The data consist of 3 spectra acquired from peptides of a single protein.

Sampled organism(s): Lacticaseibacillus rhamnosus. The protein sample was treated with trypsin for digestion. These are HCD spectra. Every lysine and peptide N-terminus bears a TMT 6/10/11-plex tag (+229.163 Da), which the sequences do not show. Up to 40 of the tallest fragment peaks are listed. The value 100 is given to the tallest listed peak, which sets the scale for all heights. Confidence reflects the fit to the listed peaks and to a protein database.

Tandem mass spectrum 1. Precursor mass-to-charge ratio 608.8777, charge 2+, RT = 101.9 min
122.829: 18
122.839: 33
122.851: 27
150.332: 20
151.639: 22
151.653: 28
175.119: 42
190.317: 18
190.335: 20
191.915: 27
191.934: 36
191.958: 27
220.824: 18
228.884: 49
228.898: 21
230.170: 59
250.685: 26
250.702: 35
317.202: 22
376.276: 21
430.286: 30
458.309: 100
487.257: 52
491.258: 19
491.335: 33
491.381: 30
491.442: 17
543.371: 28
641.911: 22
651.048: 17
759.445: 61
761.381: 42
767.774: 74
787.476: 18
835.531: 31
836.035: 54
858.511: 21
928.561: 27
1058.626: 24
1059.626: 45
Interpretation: SIITDVLAR
Match probability: 99%
Fragment annotation: y1 (175.119), cleaved tag (230.170), b1 (317.202), b2 (430.286), y4 (458.309), b3 (543.371), b5 (759.445), y7 (787.476), b6 (858.511)

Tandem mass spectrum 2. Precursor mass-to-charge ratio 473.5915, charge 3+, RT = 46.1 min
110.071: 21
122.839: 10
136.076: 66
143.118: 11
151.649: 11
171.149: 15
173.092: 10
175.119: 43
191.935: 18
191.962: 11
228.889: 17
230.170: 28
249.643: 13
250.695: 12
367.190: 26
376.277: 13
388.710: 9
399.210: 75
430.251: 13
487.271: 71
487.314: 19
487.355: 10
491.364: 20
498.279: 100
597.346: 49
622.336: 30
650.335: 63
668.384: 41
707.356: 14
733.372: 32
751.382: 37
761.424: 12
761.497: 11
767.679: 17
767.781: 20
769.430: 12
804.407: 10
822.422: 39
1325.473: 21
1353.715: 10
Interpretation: EAGYTAVVSHR
Match probability: 99%
Fragment annotation: Imm-H (110.071), Imm-Y (136.076), int(TA) (173.092), y1 (175.119), cleaved tag (230.170), y4(2+) (249.643), y3 (399.210), b2 (430.251), b3 (487.271), y4 (498.279), y5 (597.346), a4 (622.336), b4 (650.335), y6 (668.384), b5-H2O (733.372), b5 (751.382), y7 (769.430), b6-H2O (804.407), b6 (822.422)

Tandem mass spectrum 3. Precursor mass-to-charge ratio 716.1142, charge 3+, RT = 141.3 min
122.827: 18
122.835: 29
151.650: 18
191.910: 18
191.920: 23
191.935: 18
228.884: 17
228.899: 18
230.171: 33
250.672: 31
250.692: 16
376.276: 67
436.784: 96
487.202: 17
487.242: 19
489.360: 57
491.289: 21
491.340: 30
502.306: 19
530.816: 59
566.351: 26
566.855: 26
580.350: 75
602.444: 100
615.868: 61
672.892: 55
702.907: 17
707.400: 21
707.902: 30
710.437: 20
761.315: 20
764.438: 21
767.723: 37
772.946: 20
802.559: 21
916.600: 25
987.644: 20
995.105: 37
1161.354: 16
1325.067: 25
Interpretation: KGIDMGVANSILIK
Match probability: 99%
Fragment annotation: cleaved tag (230.171), y1 (376.276), b4(2+) (436.784), y2 (489.360), b5(2+) (502.306), b6(2+) (530.816), b7(2+) (580.350), y3 (602.444), b8(2+) (615.868), b9(2+) (672.892), b10-H2O(2+) (707.400), b10-H2O(2+) M+1 (707.902), precursor-NH3(3+) (710.437), b11-NH3(2+) (764.438), b11(2+) (772.946), y5 (802.559), y6 (916.600), y7 (987.644)

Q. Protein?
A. Enolase (eno, A0A171JAF8).

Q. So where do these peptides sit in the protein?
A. SIITDVLAR (2-10), KGIDMGVANSILIK (328-341), EAGYTAVVSHR (360-370).

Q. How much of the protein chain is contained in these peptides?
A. That is 34 of 434 residues, so 8%.